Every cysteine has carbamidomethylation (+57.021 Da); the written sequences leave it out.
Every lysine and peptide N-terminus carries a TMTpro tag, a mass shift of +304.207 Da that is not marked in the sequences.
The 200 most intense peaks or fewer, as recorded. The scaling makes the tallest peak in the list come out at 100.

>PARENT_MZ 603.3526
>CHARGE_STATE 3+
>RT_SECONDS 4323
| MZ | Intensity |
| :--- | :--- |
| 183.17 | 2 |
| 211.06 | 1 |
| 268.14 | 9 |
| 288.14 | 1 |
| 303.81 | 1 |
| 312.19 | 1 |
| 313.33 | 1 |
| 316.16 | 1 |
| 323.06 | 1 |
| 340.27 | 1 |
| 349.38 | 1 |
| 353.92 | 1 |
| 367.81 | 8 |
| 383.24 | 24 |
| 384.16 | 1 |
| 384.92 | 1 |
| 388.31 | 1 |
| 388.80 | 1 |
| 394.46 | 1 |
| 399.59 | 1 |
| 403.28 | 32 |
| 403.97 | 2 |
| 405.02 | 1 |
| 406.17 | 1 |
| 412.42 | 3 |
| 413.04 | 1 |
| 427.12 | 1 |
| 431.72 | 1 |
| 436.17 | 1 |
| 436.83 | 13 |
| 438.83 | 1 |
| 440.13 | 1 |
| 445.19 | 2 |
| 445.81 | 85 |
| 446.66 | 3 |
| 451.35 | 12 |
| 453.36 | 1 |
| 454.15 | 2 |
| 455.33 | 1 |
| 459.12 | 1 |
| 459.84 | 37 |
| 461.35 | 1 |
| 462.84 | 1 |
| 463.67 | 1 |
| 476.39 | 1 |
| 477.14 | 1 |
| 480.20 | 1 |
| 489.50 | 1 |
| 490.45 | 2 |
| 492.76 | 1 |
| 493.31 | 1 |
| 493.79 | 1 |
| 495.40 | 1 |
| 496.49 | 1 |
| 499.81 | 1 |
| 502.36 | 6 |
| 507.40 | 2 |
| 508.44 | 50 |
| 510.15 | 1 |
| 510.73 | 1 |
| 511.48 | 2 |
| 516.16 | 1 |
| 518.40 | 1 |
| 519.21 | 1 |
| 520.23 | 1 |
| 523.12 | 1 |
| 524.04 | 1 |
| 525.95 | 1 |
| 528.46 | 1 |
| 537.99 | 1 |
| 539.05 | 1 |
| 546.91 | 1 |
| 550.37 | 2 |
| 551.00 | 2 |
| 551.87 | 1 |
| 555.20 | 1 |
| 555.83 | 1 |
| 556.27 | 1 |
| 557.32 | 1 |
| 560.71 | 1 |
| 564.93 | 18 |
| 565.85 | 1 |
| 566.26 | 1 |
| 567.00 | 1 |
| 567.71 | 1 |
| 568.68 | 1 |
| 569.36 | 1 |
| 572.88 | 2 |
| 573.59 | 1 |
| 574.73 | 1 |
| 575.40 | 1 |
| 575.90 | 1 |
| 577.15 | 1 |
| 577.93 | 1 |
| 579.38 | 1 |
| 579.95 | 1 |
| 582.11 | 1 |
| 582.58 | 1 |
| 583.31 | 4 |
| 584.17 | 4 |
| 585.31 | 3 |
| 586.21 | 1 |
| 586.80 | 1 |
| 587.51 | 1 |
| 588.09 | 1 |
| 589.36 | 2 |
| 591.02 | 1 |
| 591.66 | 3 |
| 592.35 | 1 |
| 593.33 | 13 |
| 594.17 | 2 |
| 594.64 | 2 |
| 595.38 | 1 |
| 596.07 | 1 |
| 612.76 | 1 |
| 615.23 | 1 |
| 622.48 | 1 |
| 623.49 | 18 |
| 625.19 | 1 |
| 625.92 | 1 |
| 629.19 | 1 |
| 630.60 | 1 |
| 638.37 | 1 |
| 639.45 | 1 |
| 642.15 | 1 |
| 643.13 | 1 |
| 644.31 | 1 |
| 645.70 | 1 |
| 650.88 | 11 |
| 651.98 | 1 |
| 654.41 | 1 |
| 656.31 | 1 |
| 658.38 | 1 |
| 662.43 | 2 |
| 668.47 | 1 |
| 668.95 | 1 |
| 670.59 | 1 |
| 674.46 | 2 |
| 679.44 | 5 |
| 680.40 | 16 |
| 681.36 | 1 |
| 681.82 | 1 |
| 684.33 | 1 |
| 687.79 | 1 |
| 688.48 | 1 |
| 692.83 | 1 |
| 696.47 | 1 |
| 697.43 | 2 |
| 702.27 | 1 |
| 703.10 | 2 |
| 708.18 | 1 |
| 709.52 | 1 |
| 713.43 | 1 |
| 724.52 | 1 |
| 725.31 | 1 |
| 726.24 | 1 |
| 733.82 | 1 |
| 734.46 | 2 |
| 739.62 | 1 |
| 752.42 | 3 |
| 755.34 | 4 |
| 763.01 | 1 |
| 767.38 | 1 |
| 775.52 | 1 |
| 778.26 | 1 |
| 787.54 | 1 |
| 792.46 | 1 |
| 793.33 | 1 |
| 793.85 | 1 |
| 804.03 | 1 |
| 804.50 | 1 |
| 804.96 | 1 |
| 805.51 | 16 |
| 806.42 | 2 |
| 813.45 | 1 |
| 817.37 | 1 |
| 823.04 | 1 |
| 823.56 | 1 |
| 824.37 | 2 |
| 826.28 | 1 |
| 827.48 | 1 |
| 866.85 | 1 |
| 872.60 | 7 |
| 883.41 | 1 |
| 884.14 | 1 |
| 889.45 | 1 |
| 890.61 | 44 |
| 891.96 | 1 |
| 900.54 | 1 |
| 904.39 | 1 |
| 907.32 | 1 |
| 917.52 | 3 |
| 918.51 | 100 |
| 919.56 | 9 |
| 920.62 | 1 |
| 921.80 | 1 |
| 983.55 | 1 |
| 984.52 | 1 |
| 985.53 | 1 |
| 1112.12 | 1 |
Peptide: TAEQALPLGN[Deamidated]GK [0.99]
Mods: deamidation on N10; Formula: C67[13C]14H136N16[15N]4O25; Monoisotopic mass: 1807.0337 Da; Precursor mass error: +1.3 ppm; Protein match: Sodium- and chloride-dependent GABA transporter 3 (Slc6a11, P31650); Protein positions: 2-13; Measured neutral mass: 1807.036 Da; Residues whose order the peaks leave open: T1-Q4, P7-L8
What each peak is: 367.81: b4++ | 403.28: b5++ | 436.83: y6-H2O++ | 445.81: y6++ | 451.35: y1 | 459.84: b6++ | 502.36: y7++ | 508.44: y2 | 564.93: b8++ | 593.33: b9++ | 623.49: y3 | 650.88: b10++ | 662.43: y4-H2O | 679.44: b11++ | 680.40: y4 | 681.36: y4 M+1 | 805.51: b5 | 806.42: b5 M+1 | 890.61: y6 | 918.51: b6 | 919.56: b6 M+1

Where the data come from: This one is from Mus musculus. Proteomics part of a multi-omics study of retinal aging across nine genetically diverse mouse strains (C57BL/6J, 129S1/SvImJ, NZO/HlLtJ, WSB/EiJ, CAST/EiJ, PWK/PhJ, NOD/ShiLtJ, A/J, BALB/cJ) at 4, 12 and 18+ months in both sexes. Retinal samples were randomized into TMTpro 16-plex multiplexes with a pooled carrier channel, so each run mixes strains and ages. Half retinas extracted in methanol:acetonitrile:water, protein pellets resolubilized, reduced, alkylated, trypsin digested, C18 cleaned, TMTpro 16-plex labelled with pooled carrier; nanoLC 180 min on Orbitrap Eclipse with FAIMS, SPS MS3 real-time search, positive mode. Sample details: material: retina; mixed conditions: nine mouse strains at 4, 12 and 18 months, both sexes, plus pooled carrier channel. Proteins were subjected to digestion with trypsin. The instrument in this experiment was Orbitrap Eclipse; ions were fragmented by CID. Fragment m/z values are accurate only to about 0.5.